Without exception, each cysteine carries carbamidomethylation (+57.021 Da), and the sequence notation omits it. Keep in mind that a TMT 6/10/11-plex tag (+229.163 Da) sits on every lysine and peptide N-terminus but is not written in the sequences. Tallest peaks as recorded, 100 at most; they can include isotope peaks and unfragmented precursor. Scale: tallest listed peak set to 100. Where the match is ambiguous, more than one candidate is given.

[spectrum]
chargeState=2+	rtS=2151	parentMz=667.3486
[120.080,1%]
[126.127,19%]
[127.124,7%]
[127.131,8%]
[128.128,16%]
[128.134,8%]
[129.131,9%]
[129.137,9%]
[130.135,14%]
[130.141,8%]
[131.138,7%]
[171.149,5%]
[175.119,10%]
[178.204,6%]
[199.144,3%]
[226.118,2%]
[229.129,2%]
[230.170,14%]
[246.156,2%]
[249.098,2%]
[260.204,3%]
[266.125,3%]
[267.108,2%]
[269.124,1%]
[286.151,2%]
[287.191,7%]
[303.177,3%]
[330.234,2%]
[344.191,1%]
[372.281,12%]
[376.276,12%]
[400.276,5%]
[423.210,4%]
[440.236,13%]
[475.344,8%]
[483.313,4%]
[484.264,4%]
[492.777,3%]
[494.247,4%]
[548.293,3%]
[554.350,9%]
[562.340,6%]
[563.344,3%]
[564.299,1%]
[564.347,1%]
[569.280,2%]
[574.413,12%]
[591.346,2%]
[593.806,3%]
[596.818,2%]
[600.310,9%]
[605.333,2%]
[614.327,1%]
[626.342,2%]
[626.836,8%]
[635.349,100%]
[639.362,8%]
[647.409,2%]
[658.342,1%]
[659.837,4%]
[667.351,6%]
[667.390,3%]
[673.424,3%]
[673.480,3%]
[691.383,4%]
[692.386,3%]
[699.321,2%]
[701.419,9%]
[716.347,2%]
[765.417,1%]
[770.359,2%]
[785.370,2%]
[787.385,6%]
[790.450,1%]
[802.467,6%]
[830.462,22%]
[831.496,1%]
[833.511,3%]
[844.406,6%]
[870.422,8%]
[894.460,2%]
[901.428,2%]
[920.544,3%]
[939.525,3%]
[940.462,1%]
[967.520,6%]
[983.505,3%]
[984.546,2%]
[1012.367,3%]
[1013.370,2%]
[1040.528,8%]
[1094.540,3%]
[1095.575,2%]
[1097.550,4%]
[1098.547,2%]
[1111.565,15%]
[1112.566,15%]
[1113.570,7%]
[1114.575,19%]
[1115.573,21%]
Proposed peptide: GLM(ox)AFEHQR
P(correct): 0.90
PTMs: oxidation on M3
Molecular formula: C55[13C]4H93N16[15N]O16S
Theoretical neutral mass: 1332.6811 Da
Precursor error: +1.1 ppm
Backbone bonds with an ion: 8 of 8
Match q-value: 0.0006
Species: Mus musculus
Observed mass: 1332.683 Da
Peak assignments: immonium F (120.080); reporter ion (126.127); reporter ion (127.124); reporter ion (127.131); reporter ion (128.128); reporter ion (128.134); reporter ion (129.131); reporter ion (129.137); reporter ion (130.135); reporter ion (130.141); reporter ion (131.138); y1 (175.119); intact tag (230.170); y2-NH3 (286.151); b1 (287.191); y2 (303.177); a2 (372.281); b2 (400.276); y3-NH3 (423.210); y3 (440.236); b3-CH4SO (483.313); b4-CH4SO (554.350); y4 (569.280); p-CH4SO 2+ (635.349); p-H2O 2+ (658.342); p 2+ (667.351); y5-NH3 (699.321); b5-CH4SO (701.419); y5 (716.347); b5 (765.417); y6-NH3 (770.359); y6 (787.385); b6-CH4SO (830.462); y7-CH4SO (870.422); b6 (894.460); b7-CH4SO (967.520); y8-CH4SO (983.505); b8-CH4SO (1095.575)

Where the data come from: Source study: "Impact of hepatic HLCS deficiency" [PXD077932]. Sample species: Mus musculus. The sample: run type: fraction series; material: liver; genotype: Hlcs floxed; time: 24 h fasted; tmt mix: eGFP-injected control and iCre-injected Hlcs liver knockout; fraction: 13. Peptides were produced with trypsin as the protease. Spectra from Orbitrap Fusion Lumos, fragmentation method HCD.